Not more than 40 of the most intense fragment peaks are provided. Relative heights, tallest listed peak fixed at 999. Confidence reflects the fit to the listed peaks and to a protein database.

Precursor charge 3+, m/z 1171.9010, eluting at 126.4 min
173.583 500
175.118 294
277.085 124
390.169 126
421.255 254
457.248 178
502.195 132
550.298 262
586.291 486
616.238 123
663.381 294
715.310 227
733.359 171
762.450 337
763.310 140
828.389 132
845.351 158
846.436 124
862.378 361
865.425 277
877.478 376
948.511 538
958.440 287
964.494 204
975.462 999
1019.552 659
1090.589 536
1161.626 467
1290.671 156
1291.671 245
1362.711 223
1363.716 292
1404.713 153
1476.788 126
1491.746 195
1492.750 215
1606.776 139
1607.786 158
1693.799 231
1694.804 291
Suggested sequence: FPDM[+15.9949]AANVIPVLM[+15.9949]EFLSDSNEAAAADVLEFVR [almost certain]
PTMs: oxidation on M4 and oxidation on M13 | Backbone bonds with an ion: 18 of 31 | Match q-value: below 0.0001 | Taxon: Mus musculus | Order taken from the database: F1-N7, P10-L16, F30-V31
Identified fragments:
173.583 500 none
175.118 294 y1
277.085 124 internal M[+15.9949]E
390.169 126 internal LM[+15.9949]E
421.255 254 y3
457.248 178 internal PVLM[+15.9949]
502.195 132 internal PDM[+15.9949]AA
550.298 262 y4
586.291 486 internal PVLM[+15.9949]E
616.238 123 internal PDM[+15.9949]AAN
663.381 294 y5
715.310 227 none
733.359 171 internal PVLM[+15.9949]EF
762.450 337 y6
763.310 140 b7
828.389 132 none
845.351 158 b8-NH3
846.436 124 none
862.378 361 b8
865.425 277 none
877.478 376 y7
948.511 538 y8
958.440 287 b9-NH3
964.494 204 none
975.462 999 b9
1019.552 659 y9
1090.589 536 y10
1161.626 467 y11
1290.671 156 y12
1291.671 245 y12 iso1
1362.711 223 none
1363.716 292 none
1404.713 153 y13
1476.788 126 none
1491.746 195 y14
1492.750 215 y14 iso1
1606.776 139 y15
1607.786 158 y15 iso1
1693.799 231 y16
1694.804 291 y16 iso1

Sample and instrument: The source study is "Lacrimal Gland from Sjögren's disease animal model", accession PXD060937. Species: Mus musculus. The study compares the lacrimal gland proteome of a mouse model of Sjögren's disease and aqueous-deficient dry eye with wild-type control mice. Lacrimal glands from 38-week-old male NOD-derived NOR/LtJ mice and age- and sex-matched BALB/c controls were analysed by label-free quantitative proteomics. Conditions of this sample: material: lacrimal gland; strain: BALB/c; health: healthy control; time: 38 weeks of age; extract: urea lysate, S-Trap tryptic digest. Proteins were subjected to digestion with trypsin. Measured on Orbitrap Fusion ETD (HCD).